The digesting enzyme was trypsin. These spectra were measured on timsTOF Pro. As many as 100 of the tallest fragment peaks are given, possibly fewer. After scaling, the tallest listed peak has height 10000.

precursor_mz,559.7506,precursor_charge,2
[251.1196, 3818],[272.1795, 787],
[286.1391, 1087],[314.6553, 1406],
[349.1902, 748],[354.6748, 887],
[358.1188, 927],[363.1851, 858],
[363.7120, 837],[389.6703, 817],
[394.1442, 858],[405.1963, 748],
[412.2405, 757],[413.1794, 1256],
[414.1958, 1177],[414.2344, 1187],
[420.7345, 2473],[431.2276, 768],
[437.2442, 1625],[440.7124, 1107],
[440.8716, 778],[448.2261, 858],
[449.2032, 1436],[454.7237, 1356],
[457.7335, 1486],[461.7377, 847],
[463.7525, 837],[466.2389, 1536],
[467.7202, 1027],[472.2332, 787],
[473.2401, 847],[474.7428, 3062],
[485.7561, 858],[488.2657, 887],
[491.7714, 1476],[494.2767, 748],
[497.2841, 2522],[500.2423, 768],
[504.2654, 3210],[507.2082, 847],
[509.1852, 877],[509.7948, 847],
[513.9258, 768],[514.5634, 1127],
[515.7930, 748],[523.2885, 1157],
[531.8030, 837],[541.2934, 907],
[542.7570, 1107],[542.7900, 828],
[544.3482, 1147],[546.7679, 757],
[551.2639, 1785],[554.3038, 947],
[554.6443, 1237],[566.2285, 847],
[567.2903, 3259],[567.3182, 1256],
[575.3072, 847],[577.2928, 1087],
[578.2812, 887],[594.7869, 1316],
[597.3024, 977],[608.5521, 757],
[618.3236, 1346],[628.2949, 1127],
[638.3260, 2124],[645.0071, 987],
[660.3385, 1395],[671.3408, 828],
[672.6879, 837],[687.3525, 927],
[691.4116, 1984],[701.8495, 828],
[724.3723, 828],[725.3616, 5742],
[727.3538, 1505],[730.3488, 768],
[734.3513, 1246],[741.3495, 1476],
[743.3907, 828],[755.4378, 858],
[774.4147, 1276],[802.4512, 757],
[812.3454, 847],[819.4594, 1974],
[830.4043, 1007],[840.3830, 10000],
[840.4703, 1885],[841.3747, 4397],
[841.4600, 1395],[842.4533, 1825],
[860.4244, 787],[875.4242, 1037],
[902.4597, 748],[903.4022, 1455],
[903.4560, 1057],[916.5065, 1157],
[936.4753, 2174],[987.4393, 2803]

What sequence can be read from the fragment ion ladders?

The precursor ion (m/z 559.7506, charge 2+) has a neutral mass of 1117.487 Da.

We read the y series from the C-terminus, starting from water plus a proton (19.018):
y? 466.2389: +447.2211 = a gap (residues unknown)
y? 567.2903: +101.0514 = T
y? 638.3260: +71.0357 = A
y? 725.3616: +87.0356 = S
y? 840.3830: +115.0214 = D
y? 987.4393: +147.0563 = F
Remainder from the last y ion to MH+: 131.05 = M

Reading, N- to C-terminus: MFDSAT<447.2211> (unresolved stretches are given as masses).

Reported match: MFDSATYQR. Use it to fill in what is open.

YQR weighs 447.223, for the gap of 447.2211.
Its calculated mass is 1117.486 Da, and the precursor gives 1117.487.

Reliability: firm
Peaks accounted for:
840.3830,y7
725.3616,y6
251.1196,a2
567.2903,y4
987.4393,y8
638.3260,y5
466.2389,y3
354.6748,y6-NH3²⁺
363.1851,y6²⁺
394.1442,b3